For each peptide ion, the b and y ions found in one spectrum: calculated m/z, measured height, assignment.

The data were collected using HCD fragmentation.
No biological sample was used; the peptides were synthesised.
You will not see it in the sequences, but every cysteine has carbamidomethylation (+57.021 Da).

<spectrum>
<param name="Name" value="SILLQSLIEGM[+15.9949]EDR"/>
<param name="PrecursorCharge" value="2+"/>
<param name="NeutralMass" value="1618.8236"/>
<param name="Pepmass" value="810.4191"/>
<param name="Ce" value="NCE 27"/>
<productMz>175.119 201.123 290.146 314.207 419.188 427.292 555.350 566.224 597.277 623.245 642.382 653.819 710.361 752.288 755.466 865.372 868.550 978.456 997.593 1065.488 1193.547 1306.631 1419.715</productMz>
<int>7 51 5 100 6 26 10 4 7 46 8 7 5 51 5 52 3 22 1 60 39 16 6</int>
<ann>"y1" "b2" "y2" "b3" "y3" "b4" "b5" "y4" "y10++" "y5" "b6" "y11++" "y12++" "y6" "b7" "y7" "b8" "y8" "b9" "y9" "y10" "y11" "y12"</ann>
</spectrum>

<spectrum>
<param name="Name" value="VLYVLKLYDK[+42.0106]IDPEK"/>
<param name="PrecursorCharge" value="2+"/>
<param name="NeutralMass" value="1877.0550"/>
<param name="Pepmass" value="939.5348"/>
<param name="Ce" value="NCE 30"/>
<productMz>147.113 213.160 276.155 373.208 376.223 475.292 488.235 588.376 601.319 645.851 702.393 716.471 751.927 771.425 829.555 833.459 886.452 890.001 992.618 1049.515 1107.645 1162.599 1277.750 1290.694 1390.834 1403.778 1502.846 1505.861 1665.910</productMz>
<int>9 25 4 100 66 37 25 18 5 7 11 6 13 37 30 37 16 9 9 47 23 61 5 48 7 32 10 32 7</int>
<ann>"y1" "b2" "y2" "y3" "b3" "b4" "y4" "b5" "y5" "y10++" "y11++" "b6" "y12++" "y6" "b7" "y13++" "y7" "y14++" "b8" "y8" "b9" "y9" "b10" "y10" "b11" "y11" "y12" "b12" "y13"</ann>
</spectrum>

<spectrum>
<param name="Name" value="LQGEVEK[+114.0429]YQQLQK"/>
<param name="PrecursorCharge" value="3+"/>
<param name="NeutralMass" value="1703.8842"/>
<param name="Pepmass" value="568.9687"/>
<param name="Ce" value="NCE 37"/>
<productMz>147.113 242.150 275.171 299.171 388.255 428.214 516.314 525.291 527.282 531.267 589.812 644.373 656.325 703.867 732.378 807.436 898.463 1049.574 1178.616 1189.585 1277.685</productMz>
<int>58 82 44 11 56 9 47 7 3 2 3 47 5 2 2 100 2 23 17 3 5</int>
<ann>"y1" "b2" "y2" "b3" "y3" "b4" "y4" "y7++" "b5" "b8++" "y8++" "y5" "b6" "y10++" "y11++" "y6" "b7" "y7" "y8" "b9" "y9"</ann>
</spectrum>

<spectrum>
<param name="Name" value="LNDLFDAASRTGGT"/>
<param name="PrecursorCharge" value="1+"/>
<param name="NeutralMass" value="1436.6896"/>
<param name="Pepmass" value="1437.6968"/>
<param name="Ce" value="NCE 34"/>
<productMz>335.156 343.161 456.245 578.289 603.314 649.326 718.341 720.363 789.378 835.390 860.415 982.459 1095.543 1103.548 1210.570 1318.639</productMz>
<int>2 19 4 4 2 5 3 100 2 5 2 3 53 8 4 5</int>
<ann>"y4" "b3" "b4" "y6" "b5" "y7" "b6" "y8" "b7" "y9" "b8" "y10" "y11" "b10" "y12" "b13"</ann>
</spectrum>

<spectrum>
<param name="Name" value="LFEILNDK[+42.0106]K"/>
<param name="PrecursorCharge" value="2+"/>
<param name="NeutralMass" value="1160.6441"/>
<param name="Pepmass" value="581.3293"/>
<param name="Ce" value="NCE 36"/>
<productMz>147.113 261.160 317.218 330.190 390.202 432.245 503.286 546.288 659.372 772.456 901.499 1048.567</productMz>
<int>14 76 100 2 47 37 4 64 91 57 70 20</int>
<ann>"y1" "b2" "y2" "y5++" "b3" "y3" "b4" "y4" "y5" "y6" "y7" "y8"</ann>
</spectrum>

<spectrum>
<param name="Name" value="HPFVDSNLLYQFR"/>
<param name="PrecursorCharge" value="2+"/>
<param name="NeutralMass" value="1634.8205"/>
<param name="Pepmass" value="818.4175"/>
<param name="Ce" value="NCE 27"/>
<productMz>175.119 235.119 322.187 382.187 450.246 481.256 596.283 613.309 726.393 749.888 839.477 910.442 953.520 1023.526 1040.552 1155.579 1186.589 1254.648 1314.648 1401.716 1461.716 1498.769</productMz>
<int>5 100 4 5 6 4 5 12 10 73 6 2 5 4 23 27 3 42 1 86 1 29</int>
<ann>"y1" "b2" "y2" "b3" "y3" "b4" "b5" "y4" "y5" "y12++" "y6" "b8" "y7" "b9" "y8" "y9" "b10" "y10" "b11" "y11" "b12" "y12"</ann>
</spectrum>

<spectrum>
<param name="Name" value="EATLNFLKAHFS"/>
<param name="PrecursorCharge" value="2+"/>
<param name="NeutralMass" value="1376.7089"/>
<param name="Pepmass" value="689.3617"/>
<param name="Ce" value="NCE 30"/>
<productMz>106.050 201.087 253.118 302.135 425.235 461.214 482.256 538.798 563.306 589.309 624.840 636.840 676.330 702.393 849.462 963.505 1076.589 1125.605 1177.636</productMz>
<int>14 50 55 74 9 50 12 45 56 99 18 25 11 56 66 100 53 15 19</int>
<ann>"y1" "b2" "y2" "b3" "y7++" "y4" "y8++" "y9++" "b10++" "y5" "y11++" "b11++" "b6" "y6" "y7" "y8" "y9" "b10" "y10"</ann>
</spectrum>

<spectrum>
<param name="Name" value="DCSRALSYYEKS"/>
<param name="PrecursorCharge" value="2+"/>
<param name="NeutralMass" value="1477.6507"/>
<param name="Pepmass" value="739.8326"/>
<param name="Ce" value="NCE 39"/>
<productMz>234.145 276.065 363.097 363.187 395.679 519.198 526.251 590.235 687.311 703.319 790.351 953.415 1116.478 1245.521</productMz>
<int>100 26 3 10 6 32 3 19 3 26 84 97 35 35</int>
<ann>"y2" "b2" "b3" "y3" "b7++" "b4" "y4" "b5" "b11++" "b6" "b7" "b8" "b9" "b10"</ann>
</spectrum>

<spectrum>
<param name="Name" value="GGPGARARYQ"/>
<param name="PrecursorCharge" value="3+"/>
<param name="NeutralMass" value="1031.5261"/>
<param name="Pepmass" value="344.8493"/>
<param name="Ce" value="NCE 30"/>
<productMz>115.050 147.076 310.140 347.193 382.712 411.222 459.749 488.260 537.278</productMz>
<int>10 4 1 14 5 100 53 3 4</int>
<ann>"b2" "y1" "y2" "y5++" "y6++" "y7++" "y8++" "y9++" "y4"</ann>
</spectrum>

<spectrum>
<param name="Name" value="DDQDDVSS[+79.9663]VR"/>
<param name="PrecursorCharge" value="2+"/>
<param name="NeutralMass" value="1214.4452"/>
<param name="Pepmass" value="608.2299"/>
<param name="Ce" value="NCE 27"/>
<productMz>175.119 231.061 274.187 359.120 441.186 474.147 493.203 528.218 550.716 589.174 627.286 688.242 742.313 775.274 857.340 985.399</productMz>
<int>27 57 27 45 26 28 31 71 6 30 40 15 63 3 100 4</int>
<ann>"y1" "b2" "y2" "b3" "y3" "b4" "y8++" "y4" "y9++" "b5" "y5" "b6" "y6" "b7" "y7" "y8"</ann>
</spectrum>

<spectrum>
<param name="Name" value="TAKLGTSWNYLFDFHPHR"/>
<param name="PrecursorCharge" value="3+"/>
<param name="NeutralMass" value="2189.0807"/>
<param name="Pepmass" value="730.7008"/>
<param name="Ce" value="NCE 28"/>
<productMz>173.092 175.119 301.187 347.183 409.231 414.271 478.230 534.772 546.290 616.304 659.372 693.358 808.385 809.881 860.405 888.916 891.436 945.458 955.453 959.495 1009.505 1068.537 1122.558 1231.601</productMz>
<int>12 32 17 9 100 36 12 10 17 8 12 39 40 17 21 92 14 69 69 15 20 27 13 17</int>
<ann>"b2" "y1" "b3" "y5++" "y3" "b4" "y7++" "y8++" "y4" "y9++" "b7" "y5" "y6" "y12++" "y13++" "y14++" "b15++" "y15++" "y7" "b9" "y16++" "y8" "b10" "y9"</ann>
</spectrum>

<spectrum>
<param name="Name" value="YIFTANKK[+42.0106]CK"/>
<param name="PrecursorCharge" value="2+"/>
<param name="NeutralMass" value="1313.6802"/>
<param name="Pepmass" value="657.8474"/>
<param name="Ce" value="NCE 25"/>
<productMz>147.113 277.155 307.143 424.223 446.239 477.249 519.774 576.316 605.344 719.387 790.424 891.472 1038.540 1168.582</productMz>
<int>5 48 4 9 5 5 100 19 4 17 19 32 72 4</int>
<ann>"y1" "b2" "y2" "b3" "y7++" "y3" "y8++" "y9++" "y4" "y5" "y6" "y7" "y8" "b9"</ann>
</spectrum>

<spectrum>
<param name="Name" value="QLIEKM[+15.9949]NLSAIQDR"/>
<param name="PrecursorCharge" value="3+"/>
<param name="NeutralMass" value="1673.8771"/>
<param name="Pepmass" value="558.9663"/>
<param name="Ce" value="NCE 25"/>
<productMz>175.119 242.150 266.148 345.182 355.234 418.204 493.771 531.289 537.287 596.311 602.326 660.832 689.358 717.375 773.917 802.442 916.485</productMz>
<int>7 14 4 4 4 23 4 32 4 16 47 23 100 60 5 4 4</int>
<ann>"y1" "b2" "y4++" "y6++" "b3" "y3" "b8++" "y4" "b9++" "y10++" "y5" "y11++" "y6" "y12++" "y13++" "y7" "y8"</ann>
</spectrum>